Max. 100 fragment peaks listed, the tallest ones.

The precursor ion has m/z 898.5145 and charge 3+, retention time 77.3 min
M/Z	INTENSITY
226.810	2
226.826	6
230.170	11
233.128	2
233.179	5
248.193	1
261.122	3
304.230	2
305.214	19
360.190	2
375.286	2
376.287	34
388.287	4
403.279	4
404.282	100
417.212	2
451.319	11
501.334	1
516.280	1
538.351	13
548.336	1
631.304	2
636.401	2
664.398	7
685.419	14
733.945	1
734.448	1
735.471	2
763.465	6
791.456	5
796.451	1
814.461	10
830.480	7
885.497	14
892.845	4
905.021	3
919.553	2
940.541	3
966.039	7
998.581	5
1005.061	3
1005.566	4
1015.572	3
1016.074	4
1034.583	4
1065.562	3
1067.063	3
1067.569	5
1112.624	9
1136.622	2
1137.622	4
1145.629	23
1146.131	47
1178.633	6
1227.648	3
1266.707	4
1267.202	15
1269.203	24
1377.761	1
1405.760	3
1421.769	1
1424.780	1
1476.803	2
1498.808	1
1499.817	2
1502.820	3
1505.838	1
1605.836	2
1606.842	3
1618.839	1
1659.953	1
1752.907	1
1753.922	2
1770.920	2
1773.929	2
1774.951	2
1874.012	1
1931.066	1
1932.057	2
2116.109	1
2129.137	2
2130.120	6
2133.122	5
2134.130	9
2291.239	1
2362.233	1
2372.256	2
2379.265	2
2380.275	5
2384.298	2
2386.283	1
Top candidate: [+304.2071]-VPYVGVDK[+304.2071]DNLAEFSK[+304.2071]
Estimated probability: 99%
PTMs: a TMTpro tag on the N-terminus, a TMTpro tag on K8 and a TMTpro tag on K16
Formula: C105[13C]21H200N22[15N]6O35
Theoretical neutral mass: 2692.5258 Da
Share of listed intensity explained: 70%
Bonds covered: 14 of 15
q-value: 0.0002
Order taken from the database: G5-V6
Fragment matches: {"internal PY-CO": 233.128, "internal PY": 261.122, "whole tag": 305.214, "internal PYV": 360.190, "a1": 376.287, "b1": 404.282, "internal PYVG": 417.212, "y1": 451.319, "b2": 501.334, "internal PYVGV": 516.280, "y2": 538.351, "internal DK[+304.2071]": 548.336, "internal PYVGVD": 631.304, "a3": 636.401, "b3": 664.398, "y3": 685.419, "b8²⁺": 733.945, "b8²⁺ isotope": 734.448, "a4": 735.471, "b4": 763.465, "b9²⁺": 791.456, "y4-H2O": 796.451, "y4": 814.461, "y9²⁺": 830.480, "y5": 885.497, "p-NH3³⁺": 892.845, "b11²⁺": 905.021, "b6": 919.553, "b12²⁺": 940.541, "y12²⁺": 966.039, "y6": 998.581, "b13²⁺": 1005.061, "b13²⁺ isotope": 1005.566, "y13²⁺": 1015.572, "y13²⁺ isotope": 1016.074, "b7": 1034.583, "y7": 1112.624, "y15-H2O²⁺": 1136.622, "y15²⁺": 1145.629, "y15²⁺ isotope": 1146.131, "y8": 1227.648, "y9": 1659.953, "y12": 1931.066, "y12 isotope": 1932.057}

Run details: The digestion used trypsin. Instrument: Orbitrap Fusion Lumos.